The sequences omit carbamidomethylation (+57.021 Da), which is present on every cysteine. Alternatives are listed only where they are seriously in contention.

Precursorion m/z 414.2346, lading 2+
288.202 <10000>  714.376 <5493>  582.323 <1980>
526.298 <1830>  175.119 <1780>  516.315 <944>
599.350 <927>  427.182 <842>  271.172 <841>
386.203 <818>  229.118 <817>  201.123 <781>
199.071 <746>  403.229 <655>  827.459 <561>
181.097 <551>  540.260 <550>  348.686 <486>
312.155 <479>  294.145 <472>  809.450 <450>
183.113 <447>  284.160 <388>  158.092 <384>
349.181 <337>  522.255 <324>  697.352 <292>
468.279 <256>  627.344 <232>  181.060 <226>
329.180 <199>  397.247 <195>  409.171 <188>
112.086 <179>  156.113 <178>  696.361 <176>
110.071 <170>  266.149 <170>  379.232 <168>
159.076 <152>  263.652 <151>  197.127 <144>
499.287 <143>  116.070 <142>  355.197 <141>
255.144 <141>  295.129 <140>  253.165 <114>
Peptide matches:
#1 (pyro)-QISDLIR	45%
#2 (pyro)-QLSDLLR	45%
Measured neutral mass: 826.455 Da
Peak annotations (top candidate): imm R-17 at 112.09; y1-17 at 158.09; y1 at 175.12; internal-IS-18 at 183.11; a2 at 197.13; internal-IS at 201.12; internal-DL at 229.12; a3 at 284.16; y2 at 288.20; b3-18 at 294.15; b3-17 at 295.13; b3 at 312.16; b4-18 at 409.17; b4 at 427.18; y4-17 at 499.29; y4 at 516.32; b5-18 at 522.26; b5 at 540.26; prec at 827.46

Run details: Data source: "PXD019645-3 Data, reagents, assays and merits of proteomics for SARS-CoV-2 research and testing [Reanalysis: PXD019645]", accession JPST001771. Sample conditions: material: cells. Protease used: trypsin. MS/MS acquired on Orbitrap Fusion Lumos.